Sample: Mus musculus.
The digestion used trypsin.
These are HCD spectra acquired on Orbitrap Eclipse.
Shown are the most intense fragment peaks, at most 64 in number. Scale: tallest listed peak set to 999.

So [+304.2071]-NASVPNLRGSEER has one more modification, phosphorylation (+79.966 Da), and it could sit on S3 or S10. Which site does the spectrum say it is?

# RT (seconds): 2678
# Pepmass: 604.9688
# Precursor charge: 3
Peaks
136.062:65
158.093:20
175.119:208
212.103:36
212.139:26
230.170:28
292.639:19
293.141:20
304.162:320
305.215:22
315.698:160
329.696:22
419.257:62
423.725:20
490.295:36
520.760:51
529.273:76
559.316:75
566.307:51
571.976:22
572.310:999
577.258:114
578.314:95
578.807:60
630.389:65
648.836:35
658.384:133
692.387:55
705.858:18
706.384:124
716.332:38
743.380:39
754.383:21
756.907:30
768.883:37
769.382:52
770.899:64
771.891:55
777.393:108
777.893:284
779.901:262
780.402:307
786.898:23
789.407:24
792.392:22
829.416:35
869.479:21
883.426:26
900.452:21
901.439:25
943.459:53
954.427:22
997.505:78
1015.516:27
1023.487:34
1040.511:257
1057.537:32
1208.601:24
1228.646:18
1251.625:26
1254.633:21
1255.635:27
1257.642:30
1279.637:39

S3 accounts for y9++ at 529.273, y5 at 577.258 and y10++ at 578.807, which S10 cannot do. The modification is placed on S3, which gives [+304.2071]-NAS[+79.9663]VPNLRGSEER.

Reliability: 99%
Fragment annotation: parent-H3PO4+++ 572.310, y2 304.162, y9-NH3 1040.511, y1 175.119, b4-H3PO4 658.384, b11-H3PO4++ 706.384, y5 577.258, y9++ 529.273, b3-H3PO4 559.316, b12-H3PO4++ 770.899, b1 419.257, y10++ 578.807, y8-NH3 943.459, y9-NH3++ 520.760, y6-NH3 716.332, b2 490.295, PN internal 212.103, y7-NH3 829.416, y12-H3PO4++ 648.836, y9 1057.537, whole tag 305.215, b6-H3PO4 869.479, y7++ 423.725, y1-NH3 158.093